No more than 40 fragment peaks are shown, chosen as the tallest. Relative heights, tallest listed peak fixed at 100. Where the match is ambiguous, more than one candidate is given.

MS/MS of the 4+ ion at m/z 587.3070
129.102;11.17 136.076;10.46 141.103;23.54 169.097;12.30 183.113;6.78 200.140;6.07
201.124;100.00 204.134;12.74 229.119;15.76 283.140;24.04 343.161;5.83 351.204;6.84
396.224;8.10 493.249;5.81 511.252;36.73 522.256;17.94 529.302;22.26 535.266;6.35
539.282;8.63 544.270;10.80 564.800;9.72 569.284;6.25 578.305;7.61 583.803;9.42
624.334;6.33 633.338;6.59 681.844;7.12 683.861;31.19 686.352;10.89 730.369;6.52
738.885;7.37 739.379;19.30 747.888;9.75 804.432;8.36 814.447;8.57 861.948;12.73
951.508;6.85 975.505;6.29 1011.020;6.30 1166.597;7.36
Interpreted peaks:
129.102 y1-H2O
141.103 int(PA-CO)
169.097 int(PA)
201.124 a2
204.134 y2
229.119 b2
283.140 int(PAN)
343.161 int(NID)
351.204 y3
396.224 int(LPAN)
511.252 b5
522.256 y5-NH3
539.282 y5
583.803 y10^2
624.334 b6
633.338 y11^2
683.861 y12^2
686.352 y6
738.885 y13-H2O^2
739.379 y13-NH3^2
747.888 y13^2
804.432 y14^2
814.447 y7
861.948 y15^2
951.508 y8
975.505 y17^2
1011.020 y18^2
1166.597 y10
Peptide: DLPANIDIQTVNTHKFSTFGK (0.99)
Elemental formula: C105H164N28O33
Protein's organism: Trichoplusia ni
Observed mass: 2345.199 Da
Order not shown by the fragments: D1-L2, N12-T13, S17-T18, G20-K21

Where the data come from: Sample from Trichoplusia ni. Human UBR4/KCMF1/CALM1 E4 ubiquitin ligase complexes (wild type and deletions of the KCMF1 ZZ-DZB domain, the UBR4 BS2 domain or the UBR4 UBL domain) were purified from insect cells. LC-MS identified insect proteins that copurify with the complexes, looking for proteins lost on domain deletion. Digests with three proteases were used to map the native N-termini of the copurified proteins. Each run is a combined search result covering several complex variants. Experimental condition: strain: High Five cells; material: purified recombinant human UBR4/KCMF1/CALM1 complex with copurified insect proteins; extract: HisTrap affinity and size-exclusion purification. Digestion: Asp-N. Fragmentation by HCD; spectra measured on Orbitrap Exploris 480.